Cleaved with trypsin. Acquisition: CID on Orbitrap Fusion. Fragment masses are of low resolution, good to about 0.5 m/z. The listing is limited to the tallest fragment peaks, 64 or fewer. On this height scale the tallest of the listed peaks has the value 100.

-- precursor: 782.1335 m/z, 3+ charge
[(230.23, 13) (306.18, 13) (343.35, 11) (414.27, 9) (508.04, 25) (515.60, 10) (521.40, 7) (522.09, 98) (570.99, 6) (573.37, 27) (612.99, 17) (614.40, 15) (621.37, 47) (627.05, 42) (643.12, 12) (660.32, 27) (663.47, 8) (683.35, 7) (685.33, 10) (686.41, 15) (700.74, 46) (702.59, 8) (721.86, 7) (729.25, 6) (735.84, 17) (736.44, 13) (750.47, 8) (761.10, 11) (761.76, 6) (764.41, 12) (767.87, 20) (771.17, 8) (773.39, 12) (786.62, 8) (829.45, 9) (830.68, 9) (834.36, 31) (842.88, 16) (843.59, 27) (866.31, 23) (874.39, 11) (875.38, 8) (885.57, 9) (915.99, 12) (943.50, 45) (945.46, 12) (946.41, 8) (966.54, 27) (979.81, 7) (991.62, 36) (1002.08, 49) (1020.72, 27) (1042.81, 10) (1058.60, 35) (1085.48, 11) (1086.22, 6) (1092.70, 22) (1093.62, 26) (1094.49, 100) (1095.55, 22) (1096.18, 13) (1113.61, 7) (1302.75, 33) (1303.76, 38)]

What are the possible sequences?
[TMT6plex]-LATVAK[TMT6plex]PIFATLPQEMR
P(correct): 99%

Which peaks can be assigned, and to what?
306.18 y2+, 343.35 b1+, 414.27 b2+, 522.09 b6++, 614.40 b4+, 627.05 b8++, 660.32 y5+, 685.33 b5+, 700.74 b9++, 735.84 b10++, 773.39 y6+, 786.62 b11++, 834.36 b12-H2O++, 866.31 y13++, 874.39 y7+, 915.99 y14++, 945.46 y8+, 946.41 y8+ isotope, 966.54 y15++, 1042.81 b6+, 1092.70 y9+, 1302.75 y11+

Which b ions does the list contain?
b1, b2, b4, b5, b6, b8, b9, b10 and b11.

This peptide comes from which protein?
Hydroxylamine reductase (PAPYR_8970, A0ABQ8U9F8), residues 50 to 66.

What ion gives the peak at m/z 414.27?
mz=414.27; ion=b2+; description=the first 2 residues (LA), charge 1+

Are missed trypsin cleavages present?
No, none.